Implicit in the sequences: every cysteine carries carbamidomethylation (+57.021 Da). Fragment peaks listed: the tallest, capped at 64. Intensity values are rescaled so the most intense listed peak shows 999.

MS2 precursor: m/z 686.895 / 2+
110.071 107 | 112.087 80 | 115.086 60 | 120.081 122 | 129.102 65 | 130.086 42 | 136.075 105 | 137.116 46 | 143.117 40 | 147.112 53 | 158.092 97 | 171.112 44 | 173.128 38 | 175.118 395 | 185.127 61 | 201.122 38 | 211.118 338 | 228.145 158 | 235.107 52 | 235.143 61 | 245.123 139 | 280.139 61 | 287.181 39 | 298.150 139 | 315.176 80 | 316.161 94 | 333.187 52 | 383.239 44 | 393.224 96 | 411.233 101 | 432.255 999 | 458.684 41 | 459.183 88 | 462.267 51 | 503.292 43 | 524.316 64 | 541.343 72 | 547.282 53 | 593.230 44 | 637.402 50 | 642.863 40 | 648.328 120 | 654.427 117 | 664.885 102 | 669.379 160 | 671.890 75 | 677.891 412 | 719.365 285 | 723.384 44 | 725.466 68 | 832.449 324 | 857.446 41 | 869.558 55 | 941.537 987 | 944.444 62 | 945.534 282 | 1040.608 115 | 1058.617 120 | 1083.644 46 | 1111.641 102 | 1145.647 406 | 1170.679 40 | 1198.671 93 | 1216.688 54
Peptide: ARSILLATDVASR - confident, 99%
Modifications: none; Backbone bonds with an ion: 11 of 12; Protein's organism: Homo sapiens; Precursor neutral mass: 1371.775 Da; Order taken from the database: A1-R2
Annotation: imm. R-NH3 (112.09); internal VA-CO (143.12); y1-NH3 (158.09); internal VA (171.11); internal SI-CO (173.13); y1 (175.12); internal LA (185.13); internal SI (201.12); b2-NH3 (211.12); b2 (228.15); y2-NH3 (245.12); a3 (287.18); b3-NH3 (298.15); b3 (315.18); y3-NH3 (316.16); y3 (333.19); b4-NH3 (411.23); y4 (432.26); b9-H2O++ (462.27); b5-NH3 (524.32); b5 (541.34); y5 (547.28); b6-NH3 (637.40); y12-NH3++ (642.86); y6 (648.33); b6 (654.43); p-H2O++ (677.89); y7 (719.37); b7 (725.47); y8 (832.45); b9 (941.54); y9 (945.53); b10 (1040.61); y10 (1058.62); a11 (1083.64); b11 (1111.64); y11 (1145.65); a12 (1170.68); b12 (1198.67)

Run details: This sample is of Homo sapiens origin. Recorded for this sample: strain: HEK293; material: cells; extract: total proteome; method: SILAC labelling; fraction: 09. The enzyme used for digestion was trypsin. Fragmentation type: HCD.